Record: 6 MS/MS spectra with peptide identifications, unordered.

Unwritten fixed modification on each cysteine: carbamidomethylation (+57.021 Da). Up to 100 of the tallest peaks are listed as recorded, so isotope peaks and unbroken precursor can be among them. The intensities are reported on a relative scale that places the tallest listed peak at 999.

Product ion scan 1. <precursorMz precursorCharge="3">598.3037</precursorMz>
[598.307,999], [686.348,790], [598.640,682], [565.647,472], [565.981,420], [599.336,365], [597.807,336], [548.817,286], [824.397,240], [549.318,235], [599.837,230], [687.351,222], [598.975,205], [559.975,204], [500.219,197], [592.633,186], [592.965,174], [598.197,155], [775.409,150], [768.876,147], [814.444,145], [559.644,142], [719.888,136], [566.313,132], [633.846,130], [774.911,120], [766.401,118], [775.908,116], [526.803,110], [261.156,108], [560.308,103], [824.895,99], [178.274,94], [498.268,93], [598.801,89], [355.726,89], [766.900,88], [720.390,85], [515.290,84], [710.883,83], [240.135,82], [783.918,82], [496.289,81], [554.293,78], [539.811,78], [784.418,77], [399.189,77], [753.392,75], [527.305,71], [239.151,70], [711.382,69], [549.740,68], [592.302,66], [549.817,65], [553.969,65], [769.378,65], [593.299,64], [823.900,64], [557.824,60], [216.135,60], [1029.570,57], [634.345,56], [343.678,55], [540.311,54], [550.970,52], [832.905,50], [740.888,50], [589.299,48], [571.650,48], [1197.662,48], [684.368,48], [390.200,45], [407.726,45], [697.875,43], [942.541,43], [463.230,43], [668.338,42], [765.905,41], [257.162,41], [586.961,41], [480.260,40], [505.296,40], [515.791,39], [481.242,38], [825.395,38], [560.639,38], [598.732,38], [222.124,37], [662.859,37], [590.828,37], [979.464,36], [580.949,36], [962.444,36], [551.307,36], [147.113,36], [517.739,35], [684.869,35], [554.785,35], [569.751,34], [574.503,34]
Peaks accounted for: y1 (147.113) | y3 (261.156) | y4 (390.200) | y6 (589.299) | y7 (686.348) | y7++ (343.678) | y8 (814.444) | y8++ (407.726) | y9 (942.541) | y10 (1029.570) | y10++ (515.290) | y12 (1197.662) | y15++ (768.876) | y16++ (832.905) | b2 (257.162) | b9 (979.464) | b16++ (823.900) | y7-H2O (668.338) | y13-H3PO4++ (633.846) | y14-H3PO4++ (684.368) | y15-H3PO4++ (719.888) | y16-H3PO4++ (783.918) | y16-NH3++ (824.397) | b2-H2O (239.151) | b2-NH3 (240.135) | b5-H3PO4 (498.268) | b8-H3PO4 (753.392) | b9-NH3 (962.444) | b10-H3PO4++ (505.296) | b16-H3PO4++ (774.911) | p-H3PO4+++ (565.647) | p-H2O+++ (592.302) | p-NH3+++ (592.633) | p+++ (598.307) | int. SK (216.135) | y10++ 13C (515.791) | p-H3PO4+++ 13C (565.981) | p-H3PO4+++ 13C2 (566.313) | p-NH3+++ 13C (592.965) | p-NH3+++ 13C2 (593.299) | p+++ 13C (598.640) | p+++ 13C2 (598.975) | y13-H3PO4++ 13C (634.345) | y14-H3PO4++ 13C (684.869) | y7 13C (687.351) | y15-H3PO4++ 13C (720.390) | y15++ 13C (769.378) | b16-H3PO4++ 13C (775.409) | b16-H3PO4++ 13C2 (775.908) | y16-H3PO4++ 13C (784.418) | y16-NH3++ 13C (824.895) | y16-NH3++ 13C2 (825.395)
Call: KQATS(ph)PASKKPAQEGGK - 95%
Theoretical neutral mass: 1791.8880 Da | Backbone bonds with an ion: 11 of 16 | Precursor neutral mass: 1791.889 Da

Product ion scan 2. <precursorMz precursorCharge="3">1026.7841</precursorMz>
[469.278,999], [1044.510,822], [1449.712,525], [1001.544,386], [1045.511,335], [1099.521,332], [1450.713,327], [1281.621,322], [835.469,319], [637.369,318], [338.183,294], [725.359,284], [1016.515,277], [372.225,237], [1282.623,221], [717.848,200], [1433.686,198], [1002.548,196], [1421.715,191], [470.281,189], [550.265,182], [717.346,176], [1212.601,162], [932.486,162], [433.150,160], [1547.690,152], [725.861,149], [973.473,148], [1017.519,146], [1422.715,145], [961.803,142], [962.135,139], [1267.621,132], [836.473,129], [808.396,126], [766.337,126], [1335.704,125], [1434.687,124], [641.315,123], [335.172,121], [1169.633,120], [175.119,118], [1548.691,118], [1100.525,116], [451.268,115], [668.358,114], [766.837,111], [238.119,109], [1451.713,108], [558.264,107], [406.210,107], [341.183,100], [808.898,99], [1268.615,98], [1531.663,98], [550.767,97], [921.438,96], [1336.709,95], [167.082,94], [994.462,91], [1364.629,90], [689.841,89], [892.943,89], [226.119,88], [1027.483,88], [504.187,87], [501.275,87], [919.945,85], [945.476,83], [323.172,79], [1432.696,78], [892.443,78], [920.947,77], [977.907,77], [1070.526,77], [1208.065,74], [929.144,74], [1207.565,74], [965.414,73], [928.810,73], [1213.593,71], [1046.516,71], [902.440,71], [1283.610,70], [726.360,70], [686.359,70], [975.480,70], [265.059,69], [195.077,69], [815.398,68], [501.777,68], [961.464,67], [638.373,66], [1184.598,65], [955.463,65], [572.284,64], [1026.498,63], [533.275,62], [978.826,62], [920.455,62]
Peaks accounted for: y3 (372.225) | y4 (469.278) | y6 (637.369) | y8 (835.469) | y10 (1099.521) | y10++ (550.265) | y12 (1267.621) | y14 (1531.663) | y14++ (766.337) | b5 (558.264) | b6 (686.359) | b7 (815.398) | b8 (902.440) | b9 (973.473) | b10 (1044.510) | b12 (1212.601) | b15 (1547.690) | y4-H2O (451.268) | y10-H3PO4 (1001.544) | y10-H3PO4++ (501.275) | y12-H3PO4 (1169.633) | y14-H3PO4 (1433.686) | y14-H3PO4++ (717.346) | b6-NH3++ (335.172) | b9-H2O (955.463) | b13-H3PO4 (1281.621) | b13-H3PO4++ (641.315) | b14-H3PO4++ (689.841) | b15-H3PO4 (1449.712) | b15-H3PO4++ (725.359) | a9 (945.476) | a10 (1016.515) | a12 (1184.598) | int. PQ (226.119) | int. S(ph)P (265.059) | int. PPQ (323.172) | int. PAS(ph)P (433.150) | int. PAS(ph)PA (504.187) | y4 13C (470.281) | y10-H3PO4++ 13C (501.777) | y10++ 13C (550.767) | y6 13C (638.373) | y14-H3PO4++ 13C (717.848) | b15-H3PO4++ 13C (725.861) | b15-H3PO4++ 13C2 (726.360) | y14++ 13C (766.837) | y8 13C (836.473) | y10-H3PO4 13C (1002.548) | a10 13C (1017.519) | b10 13C (1045.511) | b10 13C2 (1046.516) | y10 13C (1100.525) | b12 13C (1213.593) | y12 13C (1268.615) | b13-H3PO4 13C (1282.623) | b13-H3PO4 13C2 (1283.610) | y14-H3PO4 13C (1434.687) | b15-H3PO4 13C (1450.713) | b15-H3PO4 13C2 (1451.713) | b15 13C (1548.691)
Call: RASNEKESAAPAS(ph)PAPS(ph)PAPS(ph)PTPAPPQK - 95%
Theoretical neutral mass: 3077.3298 Da | Backbone bonds with an ion: 14 of 28 | Precursor neutral mass: 3077.330 Da

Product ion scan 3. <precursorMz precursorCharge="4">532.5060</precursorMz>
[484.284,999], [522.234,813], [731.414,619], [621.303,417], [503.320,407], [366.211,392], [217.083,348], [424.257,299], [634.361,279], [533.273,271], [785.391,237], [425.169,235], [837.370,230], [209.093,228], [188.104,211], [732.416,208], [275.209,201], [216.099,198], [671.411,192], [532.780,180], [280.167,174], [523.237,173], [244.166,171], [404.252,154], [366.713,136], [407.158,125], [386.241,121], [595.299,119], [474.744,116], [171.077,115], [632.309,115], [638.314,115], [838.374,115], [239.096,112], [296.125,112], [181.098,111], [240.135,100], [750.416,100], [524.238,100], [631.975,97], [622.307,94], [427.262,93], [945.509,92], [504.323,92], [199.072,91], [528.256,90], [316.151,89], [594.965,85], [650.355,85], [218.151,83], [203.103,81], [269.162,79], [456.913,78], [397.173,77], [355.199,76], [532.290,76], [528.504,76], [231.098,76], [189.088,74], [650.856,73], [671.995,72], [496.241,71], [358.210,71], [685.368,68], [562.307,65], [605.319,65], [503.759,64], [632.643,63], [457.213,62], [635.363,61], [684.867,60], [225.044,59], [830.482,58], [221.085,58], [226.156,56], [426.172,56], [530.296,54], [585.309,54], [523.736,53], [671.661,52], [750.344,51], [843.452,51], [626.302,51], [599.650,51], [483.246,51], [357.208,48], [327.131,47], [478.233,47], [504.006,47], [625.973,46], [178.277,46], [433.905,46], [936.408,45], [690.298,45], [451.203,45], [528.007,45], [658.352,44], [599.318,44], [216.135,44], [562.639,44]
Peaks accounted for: y2 (275.209) | y3 (404.252) | y4 (503.320) | y5 (634.361) | y6 (731.414) | y6++ (366.211) | y7 (830.482) | y8 (945.509) | y11++ (650.355) | y11+++ (433.905) | y15+++ (594.965) | y17+++ (671.661) | b2 (216.099) | y3-H2O (386.241) | y6-H2O++ (357.208) | y12-H3PO4++ (684.867) | b2-NH3 (199.072) | b3-H2O (327.131) | b12-NH3++ (690.298) | a2 (188.104) | p-H2O++++ (528.007) | p-NH3++++ (528.256) | int. PEK (355.199) | int. PMVE (457.213) | int. PMVEK (585.309) | y6++ 13C (366.713) | y4 13C (504.323) | p-NH3++++ 13C (528.504) | y15+++ 13C (595.299) | y5 13C (635.363) | y11++ 13C (650.856) | y17+++ 13C (671.995) | y12-H3PO4++ 13C (685.368) | y6 13C (732.416)
Call: NTETSKS(ph)PEKDVPMVEKK - 90%
Theoretical neutral mass: 2125.9967 Da | Backbone bonds with an ion: 11 of 17 | Precursor neutral mass: 2125.995 Da

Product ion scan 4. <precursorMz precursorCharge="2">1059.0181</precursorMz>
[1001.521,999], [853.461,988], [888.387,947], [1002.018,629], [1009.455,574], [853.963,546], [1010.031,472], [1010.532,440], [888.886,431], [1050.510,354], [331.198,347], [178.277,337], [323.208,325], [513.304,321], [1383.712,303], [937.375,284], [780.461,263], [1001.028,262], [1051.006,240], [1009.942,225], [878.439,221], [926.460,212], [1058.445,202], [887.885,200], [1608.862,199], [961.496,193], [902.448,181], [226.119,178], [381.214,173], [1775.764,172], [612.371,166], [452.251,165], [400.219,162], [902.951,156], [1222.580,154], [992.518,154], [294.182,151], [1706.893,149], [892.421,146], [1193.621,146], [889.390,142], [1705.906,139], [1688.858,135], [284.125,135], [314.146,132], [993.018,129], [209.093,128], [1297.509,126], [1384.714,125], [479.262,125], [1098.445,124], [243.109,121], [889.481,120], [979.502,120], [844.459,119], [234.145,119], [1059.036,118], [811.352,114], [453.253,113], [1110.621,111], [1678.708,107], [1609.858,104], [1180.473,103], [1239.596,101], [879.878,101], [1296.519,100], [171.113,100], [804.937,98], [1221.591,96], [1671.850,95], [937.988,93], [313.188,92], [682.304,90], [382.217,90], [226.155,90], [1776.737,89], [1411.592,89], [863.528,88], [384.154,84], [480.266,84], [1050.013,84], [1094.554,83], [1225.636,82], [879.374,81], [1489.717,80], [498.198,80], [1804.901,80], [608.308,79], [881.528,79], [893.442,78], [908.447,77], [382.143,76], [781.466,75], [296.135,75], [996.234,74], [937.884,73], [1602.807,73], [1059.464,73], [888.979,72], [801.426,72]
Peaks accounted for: y2 (234.145) | y3 (331.198) | y4 (498.198) | y8 (878.439) | y17++ (902.448) | b2 (243.109) | b3 (314.146) | b12 (1239.596) | y3-H2O (313.188) | y4-H3PO4 (400.219) | y5-H3PO4 (513.304) | y6-H3PO4 (612.371) | y8-H3PO4 (780.461) | y11-H3PO4 (1110.621) | y12-H3PO4 (1225.636) | y14-H3PO4 (1383.712) | y16-H3PO4 (1608.862) | y16-H3PO4++ (804.937) | y17-H3PO4 (1705.906) | y17-H3PO4++ (853.461) | y18-H3PO4++ (888.979) | b3-H2O (296.135) | b9-NH3 (892.421) | b12-H2O (1221.591) | b12-NH3 (1222.580) | b15-NH3 (1489.717) | b16-NH3 (1602.807) | b16-H2O++ (801.426) | b17-H3PO4 (1688.858) | p-H3PO4++ (1010.031) | p-H2O++ (1050.013) | p-NH3++ (1050.510) | int. AV (171.113) | int. PK (226.155) | int. PPK (323.208) | y8-H3PO4 13C (781.466) | y17-H3PO4++ 13C (853.963) | y18-H3PO4++ 13C (889.481) | y17++ 13C (902.951) | p-H3PO4++ 13C (1010.532) | p-NH3++ 13C (1051.006) | y14-H3PO4 13C (1384.714) | y16-H3PO4 13C (1609.858) | y17-H3PO4 13C (1706.893)
Call: QNAPPKGTDTQTPAVLS(ph)PSK - 99%
Theoretical neutral mass: 2116.0202 Da | Backbone bonds with an ion: 6 of 19 | Precursor neutral mass: 2116.022 Da

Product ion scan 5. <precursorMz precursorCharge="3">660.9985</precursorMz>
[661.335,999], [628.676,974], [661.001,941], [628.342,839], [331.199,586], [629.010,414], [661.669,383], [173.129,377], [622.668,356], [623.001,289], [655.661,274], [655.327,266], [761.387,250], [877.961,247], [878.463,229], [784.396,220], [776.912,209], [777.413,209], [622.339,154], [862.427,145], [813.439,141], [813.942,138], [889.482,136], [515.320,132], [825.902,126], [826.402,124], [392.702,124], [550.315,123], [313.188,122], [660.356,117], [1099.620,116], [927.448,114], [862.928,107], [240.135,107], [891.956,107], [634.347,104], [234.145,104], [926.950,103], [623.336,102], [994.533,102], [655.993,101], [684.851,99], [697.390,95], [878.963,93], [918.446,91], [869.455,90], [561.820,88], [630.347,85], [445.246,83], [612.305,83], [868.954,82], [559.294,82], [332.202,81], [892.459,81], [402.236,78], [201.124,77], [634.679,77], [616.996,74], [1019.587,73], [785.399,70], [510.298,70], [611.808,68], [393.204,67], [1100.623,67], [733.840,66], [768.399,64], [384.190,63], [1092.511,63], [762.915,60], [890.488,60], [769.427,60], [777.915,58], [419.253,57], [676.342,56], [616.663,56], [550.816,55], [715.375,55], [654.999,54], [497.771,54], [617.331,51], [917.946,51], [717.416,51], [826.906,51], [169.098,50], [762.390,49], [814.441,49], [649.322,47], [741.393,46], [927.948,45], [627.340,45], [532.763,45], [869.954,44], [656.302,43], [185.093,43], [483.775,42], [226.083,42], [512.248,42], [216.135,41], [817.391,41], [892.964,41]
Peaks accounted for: y2 (234.145) | y3 (331.199) | y4 (402.236) | y5 (515.320) | y6 (630.347) | y7 (761.387) | y8 (889.482) | y8++ (445.246) | y10 (1099.620) | y10++ (550.315) | y15++ (862.427) | y16++ (926.950) | b6 (715.375) | b9 (1092.511) | b12++ (733.840) | b14++ (825.902) | b16++ (917.946) | y2-H2O (216.135) | y3-H2O (313.188) | y14-H3PO4++ (762.915) | y15-H3PO4++ (813.439) | y16-H3PO4++ (877.961) | b2-H2O (240.135) | b7-H3PO4 (784.396) | b7-H3PO4++ (392.702) | b9-H3PO4 (994.533) | b9-H3PO4++ (497.771) | b10-H3PO4++ (561.820) | b11-H3PO4++ (627.340) | b12-H3PO4++ (684.851) | b13-H3PO4++ (741.393) | b14-H3PO4++ (776.912) | b14-NH3++ (817.391) | b16-H3PO4++ (868.954) | p-H3PO4+++ (628.342) | p-H2O+++ (654.999) | p-NH3+++ (655.327) | p+++ (661.001) | int. AP (169.098) | int. PS (185.093) | y3 13C (332.202) | b7-H3PO4++ 13C (393.204) | y10++ 13C (550.816) | p-H3PO4+++ 13C (628.676) | p-H3PO4+++ 13C2 (629.010) | p-NH3+++ 13C (655.661) | p-NH3+++ 13C2 (655.993) | p+++ 13C (661.335) | p+++ 13C2 (661.669) | y7 13C (762.390) | b14-H3PO4++ 13C (777.413) | b14-H3PO4++ 13C2 (777.915) | b7-H3PO4 13C (785.399) | y15-H3PO4++ 13C (813.942) | y15-H3PO4++ 13C2 (814.441) | b14++ 13C (826.402) | b14++ 13C2 (826.906) | y15++ 13C (862.928) | b16-H3PO4++ 13C (869.455) | b16-H3PO4++ 13C2 (869.954) | y16-H3PO4++ 13C (878.463) | y16-H3PO4++ 13C2 (878.963) | y8 13C (890.488) | b16++ 13C (918.446) | y16++ 13C (927.448) | y16++ 13C2 (927.948) | y10 13C (1100.623)
Call: KETERAS(ph)PIKMDLAPSK - 99%
Theoretical neutral mass: 1979.9751 Da | Backbone bonds with an ion: 12 of 16 | Precursor neutral mass: 1979.974 Da

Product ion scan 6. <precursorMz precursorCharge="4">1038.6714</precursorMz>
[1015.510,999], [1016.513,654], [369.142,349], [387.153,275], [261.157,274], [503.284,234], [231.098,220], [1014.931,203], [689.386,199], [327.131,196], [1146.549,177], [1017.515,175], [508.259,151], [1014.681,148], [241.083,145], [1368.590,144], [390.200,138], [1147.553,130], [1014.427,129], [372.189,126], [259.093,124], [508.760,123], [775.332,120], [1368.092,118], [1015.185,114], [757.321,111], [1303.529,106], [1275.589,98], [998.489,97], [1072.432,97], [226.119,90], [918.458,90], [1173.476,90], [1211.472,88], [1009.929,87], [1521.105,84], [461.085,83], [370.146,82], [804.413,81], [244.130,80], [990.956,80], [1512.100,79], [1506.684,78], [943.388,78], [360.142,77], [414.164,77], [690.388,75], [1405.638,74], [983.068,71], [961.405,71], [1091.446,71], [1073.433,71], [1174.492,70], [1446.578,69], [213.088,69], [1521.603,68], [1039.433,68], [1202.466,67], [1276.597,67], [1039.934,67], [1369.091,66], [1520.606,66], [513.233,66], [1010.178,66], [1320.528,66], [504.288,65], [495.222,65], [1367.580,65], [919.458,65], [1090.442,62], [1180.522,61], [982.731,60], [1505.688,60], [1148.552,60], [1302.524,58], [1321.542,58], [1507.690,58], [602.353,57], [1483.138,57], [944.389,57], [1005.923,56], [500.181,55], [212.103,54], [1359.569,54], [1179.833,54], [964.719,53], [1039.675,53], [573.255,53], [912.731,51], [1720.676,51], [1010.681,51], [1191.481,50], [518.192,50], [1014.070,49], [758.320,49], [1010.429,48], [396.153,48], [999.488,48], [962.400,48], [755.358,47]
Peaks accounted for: y2 (261.157) | y3 (390.200) | y4 (503.284) | y5 (602.353) | y6 (689.386) | y7 (804.413) | y8 (918.458) | y9 (1015.510) | y9++ (508.259) | y10 (1146.549) | y11 (1275.589) | y13 (1505.688) | b2 (259.093) | b3 (387.153) | b4 (518.192) | b6 (775.332) | b8 (961.405) | b9 (1090.442) | b10 (1191.481) | b11 (1320.528) | y2-NH3 (244.130) | y3-H2O (372.189) | y9-NH3 (998.489) | y24-H3PO4++ (1367.580) | b2-H2O (241.083) | b3-H2O (369.142) | b4-H2O (500.181) | b6-H2O (757.321) | b8-H2O (943.388) | b9-H2O (1072.432) | b10-H2O (1173.476) | b11-H2O (1302.524) | b13-H3PO4 (1446.578) | a2 (231.098) | int. PN (212.103) | int. PND (327.131) | int. EET (360.142) | int. PNDS (414.164) | int. PNDSV (513.233) | b3-H2O 13C (370.146) | y4 13C (504.288) | y9++ 13C (508.760) | y6 13C (690.388) | b6-H2O 13C (758.320) | y8 13C (919.458) | b8-H2O 13C (944.389) | b8 13C (962.400) | y9-NH3 13C (999.488) | y9 13C (1016.513) | y9 13C2 (1017.515) | b9-H2O 13C (1073.433) | b9 13C (1091.446) | y10 13C (1147.553) | y10 13C2 (1148.552) | b10-H2O 13C (1174.492) | y11 13C (1276.597) | b11 13C (1321.542) | y24-H3PO4++ 13C (1368.092) | y24-H3PO4++ 13C2 (1368.590) | y24-H3PO4++ 13C3 (1369.091) | y13 13C (1506.684) | y13 13C2 (1507.690)
Call: EEQMKEGEETEGS(ph)EEDDKENDKTEEMPNDSVLENK - 98%
Theoretical neutral mass: 4150.6515 Da | Backbone bonds with an ion: 19 of 34 | Precursor neutral mass: 4150.656 Da

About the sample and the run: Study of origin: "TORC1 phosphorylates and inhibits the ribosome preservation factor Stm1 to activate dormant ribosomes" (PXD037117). Species in the dataset: Saccharomyces cerevisiae and Homo sapiens. Instrument used: Orbitrap Fusion Lumos.